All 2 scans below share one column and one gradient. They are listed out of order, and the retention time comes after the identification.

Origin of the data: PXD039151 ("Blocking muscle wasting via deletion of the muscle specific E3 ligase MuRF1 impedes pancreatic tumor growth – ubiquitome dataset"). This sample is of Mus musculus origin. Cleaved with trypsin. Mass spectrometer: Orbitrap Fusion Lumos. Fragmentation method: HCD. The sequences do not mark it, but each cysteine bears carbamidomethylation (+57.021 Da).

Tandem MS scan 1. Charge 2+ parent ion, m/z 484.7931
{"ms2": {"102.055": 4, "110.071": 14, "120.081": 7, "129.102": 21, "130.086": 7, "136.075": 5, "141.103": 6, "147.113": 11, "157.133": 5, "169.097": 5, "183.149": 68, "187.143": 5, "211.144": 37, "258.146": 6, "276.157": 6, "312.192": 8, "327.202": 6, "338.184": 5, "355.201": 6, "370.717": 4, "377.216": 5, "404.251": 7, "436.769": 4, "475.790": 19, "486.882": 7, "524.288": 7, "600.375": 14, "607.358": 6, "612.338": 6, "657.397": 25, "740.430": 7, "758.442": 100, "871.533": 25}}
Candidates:
1) PLTGPVKEK (confidence 99%)
Marked peaks: 102.055 immonium E, 129.102 y1-H2O, 130.086 y1-NH3, 147.113 y1, 183.149 a2, 211.144 b2, 258.146 y2-H2O, 276.157 y2, 312.192 b3, 355.201 internal TGPV, 370.717 y7-H2O²⁺, 404.251 y3, 475.790 prec-H2O²⁺, 600.375 y5, 657.397 y6, 740.430 y7-H2O, 758.442 y7, 871.533 y8
Retention time: 29.3 min

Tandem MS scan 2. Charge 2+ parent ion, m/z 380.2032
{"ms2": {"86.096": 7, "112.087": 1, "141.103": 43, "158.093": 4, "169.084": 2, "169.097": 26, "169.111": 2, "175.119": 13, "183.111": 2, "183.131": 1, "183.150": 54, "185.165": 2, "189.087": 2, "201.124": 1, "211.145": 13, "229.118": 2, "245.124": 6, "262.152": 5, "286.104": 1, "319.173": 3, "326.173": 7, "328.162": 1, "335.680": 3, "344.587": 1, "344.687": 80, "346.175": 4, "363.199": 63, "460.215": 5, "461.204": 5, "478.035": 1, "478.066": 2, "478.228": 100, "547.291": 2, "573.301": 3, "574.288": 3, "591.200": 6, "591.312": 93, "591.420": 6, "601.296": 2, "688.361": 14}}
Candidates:
1) APLDTSR (confidence 99%)
Marked peaks: 86.096 immonium L/I, 112.087 immonium R-NH3, 141.103 a2, 158.093 y1-NH3, 169.097 b2, 175.119 y1, 183.150 internal PL-CO, 189.087 internal TS, 201.124 internal LD-CO, 211.145 internal PL, 229.118 internal LD, 245.124 y2-NH3, 262.152 y2, 326.173 internal PLD, 335.680 y6-H2O²⁺, 344.687 y6²⁺, 346.175 y3-NH3, 363.199 y3, 460.215 y4-H2O, 461.204 y4-NH3, 478.228 y4, 573.301 y5-H2O, 574.288 y5-NH3, 591.312 y5, 688.361 y6
Retention time: 21.0 min